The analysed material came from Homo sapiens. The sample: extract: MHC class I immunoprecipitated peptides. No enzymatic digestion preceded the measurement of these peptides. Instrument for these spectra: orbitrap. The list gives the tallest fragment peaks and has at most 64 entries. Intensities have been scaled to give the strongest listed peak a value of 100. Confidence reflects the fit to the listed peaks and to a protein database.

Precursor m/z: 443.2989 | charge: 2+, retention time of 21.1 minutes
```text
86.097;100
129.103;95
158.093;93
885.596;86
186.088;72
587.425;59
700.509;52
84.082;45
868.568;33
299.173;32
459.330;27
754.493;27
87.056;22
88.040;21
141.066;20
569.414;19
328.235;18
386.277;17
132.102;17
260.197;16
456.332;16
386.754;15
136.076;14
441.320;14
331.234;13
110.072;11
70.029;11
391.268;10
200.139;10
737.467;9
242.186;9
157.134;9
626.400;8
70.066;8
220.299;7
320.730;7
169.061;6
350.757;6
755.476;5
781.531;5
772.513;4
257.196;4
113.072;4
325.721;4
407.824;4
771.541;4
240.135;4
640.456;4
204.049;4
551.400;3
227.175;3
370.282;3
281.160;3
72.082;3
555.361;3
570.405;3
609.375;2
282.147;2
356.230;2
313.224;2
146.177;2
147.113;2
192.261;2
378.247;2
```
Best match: NALKKAKL
Estimated probability: 99%
Modifications: none
Formula: C40H76N12O10
Monoisotopic mass: 884.5807 Da
Error: +2.8 ppm
Backbone bonds with an ion: 7 of 7
Source protein: Rho GTPase-activating protein 29 (ARHGAP29, Q52LW3)
Neutral mass: 884.583 Da
Order taken from the database: none
Matched peaks: imm K-NH3 at 84.082, imm L/I at 86.097, a1 at 87.056, y1 at 132.102, a2 at 158.093, b2-NH3 at 169.061, b2 at 186.088, internal KA at 200.139, y2-H2O at 242.186, internal KK at 257.196, y2 at 260.197, b3-H2O at 281.160, b3-NH3 at 282.147, b3 at 299.173, y3-H2O at 313.224, internal KKA at 328.235, y3 at 331.234, y6 2+ at 350.757, internal LKK at 370.282, y7 2+ at 386.277, y4-H2O at 441.320, internal KKAK at 456.332, y4 at 459.330, b5 at 555.361, y5 at 587.425, b6-NH3 at 609.375, b6 at 626.400, y6 at 700.509, b7-NH3 at 737.467, b7 at 754.493, y7 at 771.541